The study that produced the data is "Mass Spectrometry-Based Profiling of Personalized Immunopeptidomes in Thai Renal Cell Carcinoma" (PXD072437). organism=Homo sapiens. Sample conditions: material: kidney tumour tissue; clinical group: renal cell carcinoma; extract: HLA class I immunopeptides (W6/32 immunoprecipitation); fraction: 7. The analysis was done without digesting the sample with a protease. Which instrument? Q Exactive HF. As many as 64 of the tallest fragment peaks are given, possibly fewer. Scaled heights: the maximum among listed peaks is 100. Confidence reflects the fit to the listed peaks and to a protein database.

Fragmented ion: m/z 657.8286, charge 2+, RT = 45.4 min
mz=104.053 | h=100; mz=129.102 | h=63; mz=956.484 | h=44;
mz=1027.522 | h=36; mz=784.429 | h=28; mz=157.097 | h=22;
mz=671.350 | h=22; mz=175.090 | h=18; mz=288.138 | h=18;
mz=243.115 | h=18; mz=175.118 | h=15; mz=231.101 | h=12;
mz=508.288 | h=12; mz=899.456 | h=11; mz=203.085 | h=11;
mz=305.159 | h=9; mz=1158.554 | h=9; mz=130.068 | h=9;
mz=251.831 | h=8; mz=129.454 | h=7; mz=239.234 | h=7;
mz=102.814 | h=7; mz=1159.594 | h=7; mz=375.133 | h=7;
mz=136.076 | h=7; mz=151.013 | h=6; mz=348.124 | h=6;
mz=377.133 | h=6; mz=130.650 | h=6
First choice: GVMAGDIYSVFR (confidence 99%)
Modified residues: none | Precursor error: -0.9 ppm | Bonds covered: 8 of 11 | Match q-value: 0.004 | Taxon: Homo sapiens | Precursor neutral mass: 1313.643 Da | Order taken from the database: G1-V2, S9-F11
Assignments:
104.053: imm. M
129.102: a2
136.076: imm. Y
157.097: b2
175.090: int(MA-CO)
175.118: y1
203.085: int(MA)
288.138: b3
305.159: y2-NH3
375.133: int(MAGD)
508.288: y4
671.350: y5
784.429: y6
899.456: y7
956.484: y8
1027.522: y9
1158.554: y10